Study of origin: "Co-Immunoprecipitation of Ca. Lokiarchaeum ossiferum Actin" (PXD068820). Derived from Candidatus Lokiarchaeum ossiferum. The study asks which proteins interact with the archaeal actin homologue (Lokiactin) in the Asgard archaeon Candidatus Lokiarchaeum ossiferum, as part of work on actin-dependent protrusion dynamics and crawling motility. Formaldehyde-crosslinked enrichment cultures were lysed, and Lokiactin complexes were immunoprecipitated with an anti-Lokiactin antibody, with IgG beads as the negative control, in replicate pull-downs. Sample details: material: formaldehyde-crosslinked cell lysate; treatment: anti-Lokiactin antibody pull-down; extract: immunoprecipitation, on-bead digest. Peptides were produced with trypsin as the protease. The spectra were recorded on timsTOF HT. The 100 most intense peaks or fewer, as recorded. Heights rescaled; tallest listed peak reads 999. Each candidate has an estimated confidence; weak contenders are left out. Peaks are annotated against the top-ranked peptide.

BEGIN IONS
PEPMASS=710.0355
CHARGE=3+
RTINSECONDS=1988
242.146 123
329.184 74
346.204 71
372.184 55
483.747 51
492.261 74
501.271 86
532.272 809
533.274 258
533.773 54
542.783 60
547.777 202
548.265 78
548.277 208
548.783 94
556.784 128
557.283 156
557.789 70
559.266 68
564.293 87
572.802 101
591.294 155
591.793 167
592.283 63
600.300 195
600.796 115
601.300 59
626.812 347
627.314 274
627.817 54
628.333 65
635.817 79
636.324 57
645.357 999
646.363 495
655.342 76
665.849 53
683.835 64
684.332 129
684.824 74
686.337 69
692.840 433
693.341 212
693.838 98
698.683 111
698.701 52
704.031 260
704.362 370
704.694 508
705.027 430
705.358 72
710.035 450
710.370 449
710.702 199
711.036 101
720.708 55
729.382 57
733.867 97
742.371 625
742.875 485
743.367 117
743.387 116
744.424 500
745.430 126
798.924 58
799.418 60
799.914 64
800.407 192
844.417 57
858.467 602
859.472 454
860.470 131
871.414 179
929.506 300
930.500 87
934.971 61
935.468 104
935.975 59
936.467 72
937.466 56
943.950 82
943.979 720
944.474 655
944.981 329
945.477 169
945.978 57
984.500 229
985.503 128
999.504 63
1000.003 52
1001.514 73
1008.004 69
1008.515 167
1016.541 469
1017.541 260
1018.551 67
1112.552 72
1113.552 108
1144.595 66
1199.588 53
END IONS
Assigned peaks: y3 (346.204), y5 (532.272), y6 (645.357), y7 (744.424), y8 (858.467), y9 (929.506), y10 (1016.541), y11 (1144.595), y11 2+ (572.802), y18 2+ (943.979), y19 2+ (1008.004), b2 (242.146), b3 (329.184), b7 (800.407), b9 (984.500), b10 (1112.552), b10 2+ (556.784), b11 (1199.588), b11 2+ (600.300), b12 2+ (635.817), b13 2+ (692.840), b14 2+ (742.371), b15 2+ (798.924), y6-NH3 (628.333), y10-NH3 (999.504), y11-NH3 2+ (564.293), y18-H2O 2+ (934.971), y18-NH3 2+ (935.468), b9-H2O 2+ (483.747), b10-H2O 2+ (547.777), b10-NH3 2+ (548.265), b11-H2O 2+ (591.294), b11-NH3 2+ (591.793), b12-H2O 2+ (626.812), b13-H2O 2+ (683.835), b13-NH3 2+ (684.332), b14-NH3 2+ (733.867), p-H2O 3+ (704.031), p-NH3 3+ (704.362), p 3+ (710.035), y5 13C (533.274), b10-H2O 2+ 13C (548.277), b10-H2O 2+ 13C2 (548.783), b10 2+ 13C (557.283), b10 2+ 13C2 (557.789), b11 2+ 13C (600.796), b11 2+ 13C2 (601.300), b12-H2O 2+ 13C (627.314), b12-H2O 2+ 13C2 (627.817), b12 2+ 13C (636.324), y6 13C (646.363), b13 2+ 13C (693.341), b13 2+ 13C2 (693.838), p-NH3 3+ 13C (704.694), p-NH3 3+ 13C2 (705.027), p-NH3 3+ 13C3 (705.358), p 3+ 13C (710.370), p 3+ 13C2 (710.702), p 3+ 13C3 (711.036), b14 2+ 13C (742.875), y7 13C (745.430), y8 13C (859.472), y8 13C2 (860.470), y18-NH3 2+ 13C (935.975), y18 2+ 13C (944.474), y18 2+ 13C2 (944.981), y18 2+ 13C3 (945.477), b9 13C (985.503), y10 13C (1017.541), y10 13C2 (1018.551)
Leading candidate: IQSLKDDPSQSANVLGEAQK (0.99)
Calculated mass: 2127.0808 Da
Error: +1.8 ppm
Cleavages seen: 12 of 19
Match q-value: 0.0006
Source protein: Immunoglobulin G-binding protein A (spa, P38507)
Measured neutral mass: 2127.085 Da
Residues the ladder does not order: L4-D7, P8-S9, G16-E17, A18-K20